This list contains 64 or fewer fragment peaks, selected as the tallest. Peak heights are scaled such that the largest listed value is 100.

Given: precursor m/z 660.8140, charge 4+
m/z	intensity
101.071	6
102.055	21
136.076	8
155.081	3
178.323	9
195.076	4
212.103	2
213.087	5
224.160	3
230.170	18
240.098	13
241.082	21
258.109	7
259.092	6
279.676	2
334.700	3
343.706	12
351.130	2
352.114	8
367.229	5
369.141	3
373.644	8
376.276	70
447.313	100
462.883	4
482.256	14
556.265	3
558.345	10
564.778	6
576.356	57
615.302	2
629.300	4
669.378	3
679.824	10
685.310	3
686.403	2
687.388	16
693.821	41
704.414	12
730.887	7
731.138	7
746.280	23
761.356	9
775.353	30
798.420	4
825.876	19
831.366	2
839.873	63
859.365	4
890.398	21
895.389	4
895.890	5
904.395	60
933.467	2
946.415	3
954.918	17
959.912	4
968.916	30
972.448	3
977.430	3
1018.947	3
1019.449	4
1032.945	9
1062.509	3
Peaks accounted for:
101.071	Imm-Q
102.055	Imm-E
136.076	Imm-Y
224.160	y2++
230.170	intact tag
240.098	EQ-H2O internal
241.082	EQ(deam)-H2O internal
258.109	EQ internal
259.092	EQ(deam) internal
279.676	y3-H2O++
343.706	y4-H2O++
367.229	b1
373.644	b4++
376.276	y1
447.313	y2
462.883	b9+++
482.256	b2
556.265	b7-NH3++
558.345	y3-H2O
564.778	b7++
576.356	y3
629.300	b8++
685.310	b9-NH3++
686.403	y4-H2O
687.388	y4-NH3
693.821	b9++
704.414	y4
746.280	b4
775.353	b10++
831.366	b11-NH3++
839.873	b11++
859.365	b5
895.389	b12-H2O++
895.890	b12-NH3++
904.395	b12++
959.912	b13-H2O++
968.916	b13++
972.448	b6
1032.945	b14++
Match: (tmt)-HDC(mmts)DLLREQ(deam)YEEEQEAK(tmt) [high, 99%]
Modifications: a TMT 6/10/11-plex tag on the N-terminus, methylthio (MMTS) blocking on C3, deamidation on Q9 and a TMT 6/10/11-plex tag on K17 | Elemental formula: C105[13C]8H176N26[15N]2O40S2 | Monoisotopic mass: 2639.2249 Da | Matched intensity: 82% | Bonds covered: 15 of 16

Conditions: Source species: Mus musculus. Sample conditions: strain: C57BL/6J; material: quadriceps muscle; extract: TiO2 phosphopeptide enrichment (acetyl-lysine flow-through); sex: male; mixed groups: young, aged, aged + Corylin, pooled reference. Proteolysis: trypsin. Note that the instrument was Orbitrap Fusion Lumos.